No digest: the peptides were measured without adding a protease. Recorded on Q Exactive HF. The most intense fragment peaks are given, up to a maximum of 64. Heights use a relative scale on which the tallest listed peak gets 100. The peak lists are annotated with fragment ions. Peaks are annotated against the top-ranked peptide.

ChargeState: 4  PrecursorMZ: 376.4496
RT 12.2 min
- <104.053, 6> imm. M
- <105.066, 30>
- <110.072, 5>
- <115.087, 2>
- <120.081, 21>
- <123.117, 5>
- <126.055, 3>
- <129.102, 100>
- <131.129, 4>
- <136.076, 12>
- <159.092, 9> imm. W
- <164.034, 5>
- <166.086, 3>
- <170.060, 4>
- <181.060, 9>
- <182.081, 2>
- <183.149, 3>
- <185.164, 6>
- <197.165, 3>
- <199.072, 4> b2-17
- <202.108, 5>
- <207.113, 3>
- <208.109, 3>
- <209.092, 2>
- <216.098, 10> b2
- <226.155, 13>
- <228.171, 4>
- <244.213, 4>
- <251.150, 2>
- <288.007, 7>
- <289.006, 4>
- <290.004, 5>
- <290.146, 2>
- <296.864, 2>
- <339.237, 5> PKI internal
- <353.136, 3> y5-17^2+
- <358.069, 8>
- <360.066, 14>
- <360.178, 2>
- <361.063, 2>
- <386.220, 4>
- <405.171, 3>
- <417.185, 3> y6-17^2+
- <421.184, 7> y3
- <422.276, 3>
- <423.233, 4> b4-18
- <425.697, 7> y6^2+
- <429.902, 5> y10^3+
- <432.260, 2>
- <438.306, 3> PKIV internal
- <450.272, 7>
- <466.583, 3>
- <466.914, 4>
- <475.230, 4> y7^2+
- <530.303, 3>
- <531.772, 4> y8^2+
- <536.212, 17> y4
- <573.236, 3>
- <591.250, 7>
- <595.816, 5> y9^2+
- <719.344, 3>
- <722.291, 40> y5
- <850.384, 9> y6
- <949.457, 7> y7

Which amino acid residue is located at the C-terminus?
Methionine, written M.

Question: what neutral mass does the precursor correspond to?
Multiplying (m/z − 1.00728) by 4 gives a neutral mass of 1501.769 Da.

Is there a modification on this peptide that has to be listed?
None.

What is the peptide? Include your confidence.
SQPKIVKWDRDM (confidence 99%)

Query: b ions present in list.
b2.